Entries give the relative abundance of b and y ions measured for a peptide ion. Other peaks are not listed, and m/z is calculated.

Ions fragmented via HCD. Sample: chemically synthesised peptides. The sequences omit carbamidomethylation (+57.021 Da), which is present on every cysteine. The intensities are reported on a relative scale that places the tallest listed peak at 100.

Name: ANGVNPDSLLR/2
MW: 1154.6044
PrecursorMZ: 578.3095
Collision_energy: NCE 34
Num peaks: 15
175.119 32 y1
186.087 23 b2
243.109 38 b3
288.203 10 y2
342.177 5 b4
350.703 9 y6^2
401.287 3 y3
407.725 3 y7^2
456.220 3 b5
488.319 34 y4
603.346 10 y5
700.399 100 y6
814.442 96 y7
913.510 12 y8
970.532 29 y9

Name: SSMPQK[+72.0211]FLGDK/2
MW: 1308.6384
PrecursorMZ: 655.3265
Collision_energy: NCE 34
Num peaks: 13
147.113 25 y1
175.071 17 b2
262.140 8 y2
319.161 20 y3
432.245 12 y4
454.248 3 y7^2
502.774 90 y8^2
568.294 4 y9^2
579.314 20 y5
779.430 32 y6
907.488 16 y7
1004.541 100 y8
1135.582 14 y9

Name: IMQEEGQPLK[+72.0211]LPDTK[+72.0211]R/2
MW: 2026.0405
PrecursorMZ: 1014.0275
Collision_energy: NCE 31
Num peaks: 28
175.119 14 y1
245.132 8 b2
373.190 11 b3
375.235 5 y2
476.283 16 y3
502.233 8 b4
591.310 4 y4
606.353 4 y9^2
631.276 6 b5
670.350 1 b11^2
670.383 2 y10^2
688.297 3 b6
688.362 85 y5
801.446 44 y6
816.356 16 b7
891.965 2 y14^2
913.408 3 b8
1001.563 7 y7
1026.492 5 b9
1114.647 4 y8
1211.699 100 y9
1226.609 9 b10
1339.693 3 b11
1339.758 5 y10
1396.779 13 y11
1525.822 1 y12
1654.865 3 y13
1782.923 1 y14

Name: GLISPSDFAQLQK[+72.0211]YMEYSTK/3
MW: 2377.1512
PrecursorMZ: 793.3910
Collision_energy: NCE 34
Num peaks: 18
147.113 54 y1
171.113 42 b2
248.160 33 y2
284.197 47 b3
335.193 48 y3
371.229 39 b4
498.256 62 y4
627.298 46 y5
670.341 12 b7
729.385 17 b13^2
758.339 73 y6
817.409 14 b8
921.402 100 y7
1047.988 14 y17^2
1121.518 74 y8
1249.577 32 y9
1362.661 33 y10
1561.757 24 y12

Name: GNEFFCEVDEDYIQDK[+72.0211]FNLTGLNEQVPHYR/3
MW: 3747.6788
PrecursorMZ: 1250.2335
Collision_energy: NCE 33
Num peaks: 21
172.072 23 b2
175.119 11 y1
301.114 30 b3
338.182 9 y2
448.183 6 b4
475.241 3 y3
572.294 100 y4
595.251 3 b5
657.333 2 y11^2
671.362 12 y5
799.421 10 y6
928.464 8 y7
1042.506 17 y8
1122.574 1 y18^2
1155.591 4 y9
1212.612 28 y10
1313.660 22 y11
1426.744 10 y12
1540.787 9 y13
1687.855 6 y14
1887.971 2 y15

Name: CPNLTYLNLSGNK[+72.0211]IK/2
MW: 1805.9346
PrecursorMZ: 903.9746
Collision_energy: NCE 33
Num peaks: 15
147.113 19 y1
260.197 13 y2
460.313 25 y3
574.356 12 y4
631.377 43 y5
718.409 75 y6
718.411 75 y12^2
823.959 2 y14^2
831.493 42 y7
945.536 79 y8
1058.620 75 y9
1221.684 81 y10
1322.731 100 y11
1435.816 21 y12
1549.858 16 y13

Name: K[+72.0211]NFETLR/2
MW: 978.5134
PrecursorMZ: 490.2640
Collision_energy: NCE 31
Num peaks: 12
175.119 25 y1
288.203 10 y2
315.166 41 b2
333.184 1 y5^2
389.251 33 y3
403.208 1 b6^2
462.235 11 b3
518.293 39 y4
591.277 1 b4
665.362 100 y5
692.325 1 b5
779.405 86 y6

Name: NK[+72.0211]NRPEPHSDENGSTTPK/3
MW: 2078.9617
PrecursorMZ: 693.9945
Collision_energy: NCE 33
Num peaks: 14
147.113 12 y1
244.166 100 y2
315.166 22 b2
345.213 6 y3
454.733 9 b7^2
523.262 21 b8^2
566.778 11 b9^2
585.310 14 b4
590.314 13 y6
624.292 13 b10^2
688.813 13 b11^2
811.406 92 b6
908.458 12 b7
1045.517 9 b8

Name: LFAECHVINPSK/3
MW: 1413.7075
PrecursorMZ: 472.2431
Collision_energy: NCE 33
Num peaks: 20
147.113 40 y1
234.145 30 y2
261.160 20 b2
331.198 100 y3
332.197 14 b3
397.730 17 y7^2
445.241 34 y4
477.745 34 y8^2
542.266 11 y9^2
542.766 6 b9^2
558.325 42 y5
577.785 61 y10^2
651.319 29 y11^2
657.393 38 y6
758.329 3 b6
794.452 35 y7
857.397 11 b7
954.483 22 y8
1083.525 8 y9
1084.524 7 b9

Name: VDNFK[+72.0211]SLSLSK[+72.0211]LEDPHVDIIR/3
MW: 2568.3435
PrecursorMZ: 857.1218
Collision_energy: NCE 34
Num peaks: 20
175.119 41 y1
215.103 9 b2
288.203 53 y2
329.146 22 b3
376.724 9 y6^2
401.287 8 y3
425.251 11 y7^2
476.214 12 b4
516.314 14 y4
676.330 7 b5
747.402 11 y12^2
847.460 7 y14^2
849.494 100 y7
909.462 7 b15^2
964.521 12 y8
1093.564 26 y9
1206.648 21 y10
1406.764 10 y11
1493.796 24 y12
1606.880 6 y13

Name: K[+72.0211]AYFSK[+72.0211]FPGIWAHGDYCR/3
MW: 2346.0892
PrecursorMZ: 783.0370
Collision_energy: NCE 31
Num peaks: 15
175.119 56 y1
272.160 75 b2
435.224 100 b3
498.213 3 y3
557.284 6 b8^2
617.775 7 y10^2
642.337 7 b10^2
669.324 3 b5
670.261 13 y5
739.835 16 y12^2
839.893 4 y13^2
956.944 2 y15^2
1016.509 6 b7
1038.475 2 y16^2
1234.542 3 y10

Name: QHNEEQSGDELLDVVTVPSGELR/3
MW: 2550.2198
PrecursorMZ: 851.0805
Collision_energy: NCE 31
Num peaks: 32
175.119 43 y1
255.109 2 b4^2
288.203 26 y2
329.680 23 y6^2
380.168 5 b3
474.267 3 y4
479.272 7 y9^2
509.210 11 b4
561.299 6 y5
577.721 57 b10^2
634.263 22 b11^2
638.253 5 b5
658.352 100 y6
690.805 6 b12^2
748.318 13 b13^2
757.420 34 y7
766.311 12 b6
797.853 7 b14^2
847.387 3 b15^2
858.468 77 y8
910.365 2 b8
957.536 46 y9
1025.392 8 b9
1056.605 3 y10
1143.558 3 y21^2
1154.434 13 b10
1171.632 33 y11
1267.519 2 b11
1284.716 8 y12
1380.603 2 b12
1495.630 5 b13
1594.698 2 b14